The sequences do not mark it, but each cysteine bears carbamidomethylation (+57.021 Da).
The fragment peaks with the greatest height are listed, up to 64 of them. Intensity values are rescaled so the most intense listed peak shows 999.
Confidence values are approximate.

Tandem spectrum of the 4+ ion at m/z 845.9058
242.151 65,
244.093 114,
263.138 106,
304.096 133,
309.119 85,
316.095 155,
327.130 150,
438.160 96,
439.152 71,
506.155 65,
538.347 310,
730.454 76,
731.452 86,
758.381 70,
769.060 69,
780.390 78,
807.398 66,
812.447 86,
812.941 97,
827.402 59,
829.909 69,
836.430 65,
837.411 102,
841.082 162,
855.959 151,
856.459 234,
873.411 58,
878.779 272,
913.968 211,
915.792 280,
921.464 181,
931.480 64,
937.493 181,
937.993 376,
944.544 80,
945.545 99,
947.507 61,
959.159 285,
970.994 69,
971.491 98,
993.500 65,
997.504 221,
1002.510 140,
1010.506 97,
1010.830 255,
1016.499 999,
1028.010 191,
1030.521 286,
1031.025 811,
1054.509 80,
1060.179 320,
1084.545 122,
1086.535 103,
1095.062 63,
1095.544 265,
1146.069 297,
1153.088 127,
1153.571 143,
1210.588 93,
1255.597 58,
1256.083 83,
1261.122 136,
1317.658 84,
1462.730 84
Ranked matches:
- DSMGDLQLTDHLNNPAVLERDDMFDHLIR, near certain, 99%
Modifications: none | Molecular formula: C143H226N42O49S2 | Theoretical neutral mass: 3379.5925 Da | Intensity explained: 45% | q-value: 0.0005 | Observed mass: 3379.594 Da
Peak labels: 242.151 internal-LQ, 304.096 internal-MGD, 316.095 b(3)-H2O, 506.155 b(5), 538.347 y(4), 769.060 y(19)+++, 780.390 y(12)++, 807.398 y(20)+++, 829.909 y(13)++, 841.082 y(21)+++, 878.779 y(22)+++, 913.968 y(15)++, 921.464 y(23)+++, 931.480 y(7), 959.159 y(24)+++, 970.994 y(16)++, 971.491 y(16)++ isotope, 997.504 y(25)+++, 1016.499 y(26)+++, 1028.010 y(17)++, 1060.179 y(27)+++, 1084.545 y(18)++, 1153.088 y(19)++, 1210.588 y(20)++, 1261.122 y(21)++, 1317.658 y(10)

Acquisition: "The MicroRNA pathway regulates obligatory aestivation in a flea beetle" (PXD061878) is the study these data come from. Sample: Psylliodes chrysocephalus. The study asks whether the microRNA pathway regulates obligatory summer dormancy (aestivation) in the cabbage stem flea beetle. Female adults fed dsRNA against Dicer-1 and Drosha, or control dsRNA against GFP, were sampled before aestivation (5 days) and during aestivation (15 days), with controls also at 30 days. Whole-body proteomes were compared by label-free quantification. Sample details: material: whole body, adult females (pool of 4). The proteins were cleaved with trypsin. How were the spectra acquired? On Q Exactive, using HCD.